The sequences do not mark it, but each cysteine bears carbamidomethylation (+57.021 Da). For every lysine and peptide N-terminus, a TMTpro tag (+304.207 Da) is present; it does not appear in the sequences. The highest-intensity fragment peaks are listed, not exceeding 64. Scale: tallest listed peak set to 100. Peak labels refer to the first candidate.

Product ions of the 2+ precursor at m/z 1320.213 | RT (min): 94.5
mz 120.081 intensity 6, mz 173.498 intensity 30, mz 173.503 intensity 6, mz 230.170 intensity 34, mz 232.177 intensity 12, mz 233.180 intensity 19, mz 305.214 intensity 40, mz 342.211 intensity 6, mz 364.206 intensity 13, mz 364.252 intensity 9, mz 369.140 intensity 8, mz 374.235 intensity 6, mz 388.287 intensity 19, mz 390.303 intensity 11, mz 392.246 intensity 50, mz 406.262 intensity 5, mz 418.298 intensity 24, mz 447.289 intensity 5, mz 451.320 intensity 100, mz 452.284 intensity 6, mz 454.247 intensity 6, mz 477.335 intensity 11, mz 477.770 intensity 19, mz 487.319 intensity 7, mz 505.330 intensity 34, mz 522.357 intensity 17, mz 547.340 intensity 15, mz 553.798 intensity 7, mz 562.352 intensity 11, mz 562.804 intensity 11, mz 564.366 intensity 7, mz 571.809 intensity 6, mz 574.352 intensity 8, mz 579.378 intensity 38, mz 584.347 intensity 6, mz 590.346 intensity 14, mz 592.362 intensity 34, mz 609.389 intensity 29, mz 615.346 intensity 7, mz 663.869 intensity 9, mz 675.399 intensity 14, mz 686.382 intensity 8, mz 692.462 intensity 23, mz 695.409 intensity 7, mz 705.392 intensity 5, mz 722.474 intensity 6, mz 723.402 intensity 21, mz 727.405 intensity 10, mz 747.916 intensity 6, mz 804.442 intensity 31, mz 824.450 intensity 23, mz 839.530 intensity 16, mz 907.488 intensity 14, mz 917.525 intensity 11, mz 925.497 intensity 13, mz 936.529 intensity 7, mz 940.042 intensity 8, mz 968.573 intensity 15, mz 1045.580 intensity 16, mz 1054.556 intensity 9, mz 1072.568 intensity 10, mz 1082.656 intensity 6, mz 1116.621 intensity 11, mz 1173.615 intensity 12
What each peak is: 451.320 is y_1; 579.378 is y_2; 692.462 is y_3; 839.530 is y_4; 968.573 is y_5; 392.246 is b_1; 505.330 is b_2; 592.362 is b_3; 723.402 is b_4; 824.450 is b_5; 925.497 is b_6; 1072.568 is b_7; 1173.615 is b_8; 562.352 is y_2-NH3; 487.319 is b_2-H2O; 574.352 is b_3-H2O; 705.392 is b_4-H2O; 907.488 is b_6-H2O; 1054.556 is b_7-H2O; 364.252 is a_1; 477.335 is a_2; 564.366 is a_3; 695.409 is a_4; 120.081 is imm F; 305.214 is tag ion
Suggested sequence: SISMTTFTQQEIEFLQK
Chance of being right: 99%
Molecular formula: C106[13C]14H193N23[15N]4O36S; Theoretical neutral mass: 2638.4173 Da; Share of listed intensity explained: 52%; Bonds covered: 13 of 16
Likely interfering peptide: LEQEIQALESEESQISAK, 2+, precursor 1320.71. Ions: 522.357 is y_2; 547.340 is b_2; 609.389 is y_3; 675.399 is b_3; 722.474 is y_4; 804.442 is b_4; 917.525 is b_5; 1045.580 is b_6; 1116.621 is b_7

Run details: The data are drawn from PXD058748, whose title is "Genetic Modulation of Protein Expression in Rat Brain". The sample was taken from Rattus norvegicus. The sample: material: whole brain. Digestion: trypsin. MS2 spectra: HCD, acquired on Orbitrap Fusion.